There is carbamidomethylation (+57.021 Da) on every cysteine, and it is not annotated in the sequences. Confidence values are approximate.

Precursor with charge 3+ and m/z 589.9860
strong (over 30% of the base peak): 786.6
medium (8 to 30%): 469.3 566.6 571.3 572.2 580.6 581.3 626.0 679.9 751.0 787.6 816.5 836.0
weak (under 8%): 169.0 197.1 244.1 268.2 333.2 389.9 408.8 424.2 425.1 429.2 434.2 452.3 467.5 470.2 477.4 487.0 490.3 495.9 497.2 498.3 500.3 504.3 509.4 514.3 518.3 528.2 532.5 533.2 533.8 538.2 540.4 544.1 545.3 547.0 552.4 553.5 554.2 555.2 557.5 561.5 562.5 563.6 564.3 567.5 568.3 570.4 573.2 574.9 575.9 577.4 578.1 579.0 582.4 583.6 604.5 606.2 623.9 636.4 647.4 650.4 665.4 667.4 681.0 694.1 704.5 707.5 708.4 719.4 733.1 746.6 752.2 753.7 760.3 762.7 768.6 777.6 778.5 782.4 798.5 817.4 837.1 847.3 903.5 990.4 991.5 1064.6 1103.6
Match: PVASYFLSSPLHPQPK [confident]
PTMs: none
Chemical formula: C84H126N20O22
Precursor mass error: +0.3 ppm
Explained intensity: 47%
Bonds covered: 12 of 15
Neutral mass: 1766.936 Da
Order not fixed by the main ion series: P10-L11, P13-Q14, P15-K16
Peak identities: y14++ 786.6 | y15++ 836.0 | y13++ 751.0 | y7 816.5 | y4 469.3 | y11++ 626.0 | y12++ 707.5 | b6 665.4 | y9 990.4 | b12++ 650.4 | y9++ 495.9 | y7 isotope 817.4 | y8 903.5 | y10 1103.6 | b2 197.1 | y5 606.2 | b5 518.3 | b3 268.2 | y2 244.1 | y9 isotope 991.5 | y4 isotope 470.2 | b5-H2O 500.3

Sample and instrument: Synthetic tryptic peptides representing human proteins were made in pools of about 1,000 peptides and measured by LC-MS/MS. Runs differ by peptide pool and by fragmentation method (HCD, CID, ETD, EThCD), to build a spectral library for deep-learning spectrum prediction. Data were collected with CID fragmentation on Orbitrap Fusion ETD. The fragment scans are low resolution (about ±0.5 m/z). Material: synthetic peptides.